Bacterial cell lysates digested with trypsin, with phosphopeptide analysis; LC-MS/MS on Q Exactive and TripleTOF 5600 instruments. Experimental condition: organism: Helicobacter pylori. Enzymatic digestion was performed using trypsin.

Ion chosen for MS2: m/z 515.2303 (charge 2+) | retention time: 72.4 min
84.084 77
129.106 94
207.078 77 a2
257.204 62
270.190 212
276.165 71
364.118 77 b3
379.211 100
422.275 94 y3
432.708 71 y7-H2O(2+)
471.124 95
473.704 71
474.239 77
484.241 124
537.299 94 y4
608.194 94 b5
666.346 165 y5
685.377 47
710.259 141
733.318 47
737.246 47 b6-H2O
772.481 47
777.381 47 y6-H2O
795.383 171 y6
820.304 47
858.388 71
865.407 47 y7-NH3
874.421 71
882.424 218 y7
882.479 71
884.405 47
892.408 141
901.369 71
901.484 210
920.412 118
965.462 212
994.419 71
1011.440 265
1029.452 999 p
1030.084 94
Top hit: M[Oxidation]SEEDFKK
Reliability: almost certain, 99%
Modifications: oxidation on M1 | Calculated mass: 1028.4485 Da | Precursor mass error: -2.3 ppm | Matched intensity: 44% | Bonds covered: 5 of 7 | Order not shown by the fragments: F6-K8